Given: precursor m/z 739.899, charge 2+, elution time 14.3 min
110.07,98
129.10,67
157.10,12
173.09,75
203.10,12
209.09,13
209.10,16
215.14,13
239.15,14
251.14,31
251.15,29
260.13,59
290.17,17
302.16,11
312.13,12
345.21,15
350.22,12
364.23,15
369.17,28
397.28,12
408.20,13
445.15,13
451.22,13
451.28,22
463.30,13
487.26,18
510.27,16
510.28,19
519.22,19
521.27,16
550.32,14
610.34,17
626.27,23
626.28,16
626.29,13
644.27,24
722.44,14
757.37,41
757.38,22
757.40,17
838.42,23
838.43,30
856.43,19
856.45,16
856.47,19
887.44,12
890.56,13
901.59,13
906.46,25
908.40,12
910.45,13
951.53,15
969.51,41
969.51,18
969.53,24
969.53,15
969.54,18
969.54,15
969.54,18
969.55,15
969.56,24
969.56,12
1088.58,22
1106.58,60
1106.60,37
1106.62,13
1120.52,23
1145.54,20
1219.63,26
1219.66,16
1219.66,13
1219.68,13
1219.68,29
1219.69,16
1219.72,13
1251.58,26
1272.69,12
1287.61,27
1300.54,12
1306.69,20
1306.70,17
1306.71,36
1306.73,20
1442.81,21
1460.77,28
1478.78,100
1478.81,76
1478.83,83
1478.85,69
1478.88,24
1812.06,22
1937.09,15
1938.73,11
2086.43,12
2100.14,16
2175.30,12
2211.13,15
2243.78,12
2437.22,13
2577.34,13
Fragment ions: {"173.09": "y2", "260.13": "y3", "510.27": "y5", "722.44": "y7", "445.15": "b4", "644.27": "b6", "757.37": "b7", "856.45": "b8", "969.53": "b9", "1106.58": "b10", "1219.66": "b11", "610.34": "b11^2", "1306.70": "b12", "626.28": "b6-H2O", "838.43": "b8-H2O", "951.53": "b9-H2O", "1088.58": "b10-H2O", "1478.78": "precursor", "350.22": "internal VIH", "364.23": "internal IHI", "397.28": "internal AIVI", "463.30": "internal IVIH", "110.07": "imm. H"}
Top candidate: EAEDKAIVIHISPG [very high]
Molecular formula: C65H107N17O22 | Monoisotopic mass: 1477.7777 Da | Intensity explained: 31% | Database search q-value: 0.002 | Protein match: Interferon alpha/beta receptor 1 (IFNAR1, P17181)

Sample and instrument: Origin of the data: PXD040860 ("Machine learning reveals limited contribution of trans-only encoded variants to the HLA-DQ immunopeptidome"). Sample origin: Homo sapiens. Sample conditions: run type: fraction series; strain: IHW09072; material: HLA-homozygous B lymphoblastoid cells; medium: RPMI with 15% fetal bovine serum and sodium pyruvate; extract: HLA-DQ-bound peptides (SPVL3 antibody affinity eluate); fraction: RP-HPLC fraction 20. Data were acquired on peptides that had not been treated with a protease. Tandem mass spectra were obtained on TripleTOF 5600.